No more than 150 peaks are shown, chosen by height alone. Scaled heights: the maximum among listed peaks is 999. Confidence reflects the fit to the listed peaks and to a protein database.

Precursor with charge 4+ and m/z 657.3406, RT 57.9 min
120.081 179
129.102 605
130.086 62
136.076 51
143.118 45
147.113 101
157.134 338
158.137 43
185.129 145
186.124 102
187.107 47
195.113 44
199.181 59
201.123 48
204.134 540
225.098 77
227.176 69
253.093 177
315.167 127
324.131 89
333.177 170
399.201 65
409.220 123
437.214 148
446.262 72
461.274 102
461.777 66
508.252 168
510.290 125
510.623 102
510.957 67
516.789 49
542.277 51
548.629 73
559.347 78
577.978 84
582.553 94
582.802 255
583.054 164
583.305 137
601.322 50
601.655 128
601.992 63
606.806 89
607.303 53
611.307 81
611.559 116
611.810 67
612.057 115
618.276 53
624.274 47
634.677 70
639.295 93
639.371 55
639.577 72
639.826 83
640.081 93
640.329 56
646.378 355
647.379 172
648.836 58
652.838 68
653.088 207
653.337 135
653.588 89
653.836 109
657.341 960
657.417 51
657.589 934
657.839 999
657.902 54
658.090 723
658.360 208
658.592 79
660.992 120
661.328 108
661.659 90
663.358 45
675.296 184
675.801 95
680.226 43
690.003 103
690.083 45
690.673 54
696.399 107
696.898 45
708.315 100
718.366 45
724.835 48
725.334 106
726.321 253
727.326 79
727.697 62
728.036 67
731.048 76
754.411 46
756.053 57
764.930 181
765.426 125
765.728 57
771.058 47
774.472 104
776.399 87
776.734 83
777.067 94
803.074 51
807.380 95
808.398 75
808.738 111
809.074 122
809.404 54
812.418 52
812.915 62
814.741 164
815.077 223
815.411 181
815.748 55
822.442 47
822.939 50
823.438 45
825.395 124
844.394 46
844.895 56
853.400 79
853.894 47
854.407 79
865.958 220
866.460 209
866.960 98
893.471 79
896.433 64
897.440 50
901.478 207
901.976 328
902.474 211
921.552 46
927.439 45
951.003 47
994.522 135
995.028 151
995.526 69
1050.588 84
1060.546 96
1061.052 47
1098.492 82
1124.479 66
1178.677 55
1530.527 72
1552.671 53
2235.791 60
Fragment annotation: {"147.11": "y1", "204.13": "y2", "333.18": "y3", "446.26": "y4", "559.35": "y5", "646.38": "y6", "774.47": "y7", "921.55": "y8", "461.27": "y8++", "1050.59": "y9", "1178.68": "y10", "639.37": "y11++", "696.40": "y12++", "764.93": "y13++", "510.29": "y13+++", "822.44": "y14++", "548.63": "y14+++", "865.96": "y15++", "901.48": "y16++", "601.32": "y16+++", "951.00": "y17++", "994.52": "y18++", "663.36": "y18+++", "776.40": "y21+++", "582.55": "y21++++", "814.74": "y22+++", "611.31": "y22++++", "639.58": "y23++++", "185.13": "b2", "437.21": "b4", "508.25": "b5", "639.30": "b6", "726.32": "b7", "825.40": "b8", "896.43": "b9", "1098.49": "b11", "618.28": "b12++", "675.30": "b13++", "724.84": "b14++", "853.40": "b16++", "660.99": "b18+++", "690.00": "b19+++", "727.70": "b20+++", "808.40": "b22+++", "129.10": "y1-H2O", "130.09": "y1-NH3", "186.12": "y2-H2O", "187.11": "y2-NH3", "315.17": "y3-H2O", "516.79": "y9-H2O++", "708.32": "b7-H2O", "807.38": "b8-H2O", "844.39": "b16-H2O++", "844.90": "b16-NH3++", "157.13": "a2", "409.22": "a4", "652.84": "parent-H2O++++", "653.09": "parent-NH3++++", "657.34": "parent++++", "199.18": "int(LI-CO)", "201.12": "int(SL)", "225.10": "int(DH-CO)", "227.18": "int(LI)", "253.09": "int(DH)", "324.13": "int(DHA)", "120.08": "Imm-F", "158.14": "a2 13C", "461.78": "y8++ 13C", "510.62": "y13+++ 13C", "510.96": "y13+++ 13C2", "582.80": "y21++++ 13C", "583.05": "y21++++ 13C2", "583.31": "y21++++ 13C3", "611.56": "y22++++ 13C", "611.81": "y22++++ 13C2", "612.06": "y22++++ 13C3", "639.83": "y23++++ 13C", "640.08": "y23++++ 13C2", "640.33": "y23++++ 13C3", "647.38": "y6 13C", "653.34": "parent-NH3++++ 13C", "653.59": "parent-NH3++++ 13C2", "653.84": "parent-NH3++++ 13C3", "657.59": "parent++++ 13C", "657.84": "parent++++ 13C2", "658.09": "parent++++ 13C3", "661.33": "b18+++ 13C", "661.66": "b18+++ 13C2", "675.80": "b13++ 13C", "696.90": "y12++ 13C", "727.33": "b7 13C", "728.04": "b20+++ 13C", "765.43": "y13++ 13C", "776.73": "y21+++ 13C", "777.07": "y21+++ 13C2", "808.74": "b22+++ 13C", "809.07": "b22+++ 13C2", "809.40": "b22+++ 13C3", "815.08": "y22+++ 13C", "815.41": "y22+++ 13C2", "815.75": "y22+++ 13C3", "822.94": "y14++ 13C", "823.44": "y14++ 13C2", "853.89": "b16++ 13C", "866.46": "y15++ 13C", "866.96": "y15++ 13C2", "897.44": "b9 13C", "901.98": "y16++ 13C", "902.47": "y16++ 13C2", "995.03": "y18++ 13C", "995.53": "y18++ 13C2"}
Top candidate: ALDHAMSVASDHNVKEFKSLIEGK - near certain
PTMs: none
Chemical formula: C114H184N32O37S
Precursor error: +4.3 ppm
Cleavages seen: 23 of 23
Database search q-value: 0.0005
Protein: PAX3- and PAX7-binding protein 1 (PAXBP1, Q9Y5B6)
Position in protein: 894-917
Species: Homo sapiens
Observed mass: 2625.333 Da

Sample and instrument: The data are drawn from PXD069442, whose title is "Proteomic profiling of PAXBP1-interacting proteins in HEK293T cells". In terms of species, the sample is from Homo sapiens. The study maps the protein interaction network of the spliceosome assembly factor PAXBP1 in HEK293T cells to understand how it mediates spliceosome assembly and alternative splicing. Recorded for this sample: strain: HEK293T; material: cells; extract: in-gel tryptic digest of gel slices. Proteolysis: trypsin. The spectra come from Orbitrap Fusion, and fragmentation was by HCD.